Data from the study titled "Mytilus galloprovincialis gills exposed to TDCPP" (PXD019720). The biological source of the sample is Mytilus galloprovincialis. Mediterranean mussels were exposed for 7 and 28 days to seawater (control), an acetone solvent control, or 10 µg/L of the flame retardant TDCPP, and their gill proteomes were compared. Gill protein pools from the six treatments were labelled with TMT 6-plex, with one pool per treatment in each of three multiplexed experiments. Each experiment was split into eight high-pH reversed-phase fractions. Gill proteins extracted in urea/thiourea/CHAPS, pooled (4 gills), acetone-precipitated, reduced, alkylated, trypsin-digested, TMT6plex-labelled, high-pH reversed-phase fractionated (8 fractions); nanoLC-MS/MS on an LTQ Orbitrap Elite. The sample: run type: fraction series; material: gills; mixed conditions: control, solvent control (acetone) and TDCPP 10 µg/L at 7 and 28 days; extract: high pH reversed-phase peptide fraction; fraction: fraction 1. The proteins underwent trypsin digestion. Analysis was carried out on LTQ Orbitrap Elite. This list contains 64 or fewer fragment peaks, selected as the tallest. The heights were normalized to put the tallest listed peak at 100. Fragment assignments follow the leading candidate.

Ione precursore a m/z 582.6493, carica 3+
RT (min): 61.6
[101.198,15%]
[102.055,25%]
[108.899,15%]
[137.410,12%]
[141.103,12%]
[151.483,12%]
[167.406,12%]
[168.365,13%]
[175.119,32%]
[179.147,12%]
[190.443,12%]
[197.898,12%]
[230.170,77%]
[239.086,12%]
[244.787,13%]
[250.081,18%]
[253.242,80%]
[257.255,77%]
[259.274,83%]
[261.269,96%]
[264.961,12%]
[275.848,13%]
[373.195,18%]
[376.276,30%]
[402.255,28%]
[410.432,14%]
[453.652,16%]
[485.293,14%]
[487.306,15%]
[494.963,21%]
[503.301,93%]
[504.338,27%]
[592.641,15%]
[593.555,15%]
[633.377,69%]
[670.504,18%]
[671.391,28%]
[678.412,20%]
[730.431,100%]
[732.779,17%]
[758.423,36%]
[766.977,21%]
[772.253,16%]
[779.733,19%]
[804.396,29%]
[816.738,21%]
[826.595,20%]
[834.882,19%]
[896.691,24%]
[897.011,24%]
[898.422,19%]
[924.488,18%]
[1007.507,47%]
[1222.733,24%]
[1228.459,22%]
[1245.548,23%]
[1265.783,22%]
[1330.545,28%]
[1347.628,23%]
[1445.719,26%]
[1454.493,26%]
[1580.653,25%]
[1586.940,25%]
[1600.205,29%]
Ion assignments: y1 = 376.276; y2 = 504.338; y3 = 633.377; y4 = 730.431; y11 = 1445.719; b2 = 402.255; b3 = 503.301; b5 = 671.391; b6 = 758.423; y2-17 = 487.306; b3-18 = 485.293; immonium E = 102.055; intact tag = 230.170
Match: [+229.1629]-ATTPASEEPEQK[+229.1629]
Confidence in the match: 0.99
Mods: a TMT 6/10/11-plex tag on the N-terminus and a TMT 6/10/11-plex tag on K12; Calculated monoisotopic mass: 1744.9249 Da; Precursor error: +0.7 ppm; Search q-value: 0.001; Protein match: Dynein heavy chain 1, cytosolic (MGAL_10B092103, A0A8B6BSM2); Residues: 380-391; Species: Mytilus galloprovincialis; Observed mass: 1744.926 Da; Stretches of unproven order: P4-A5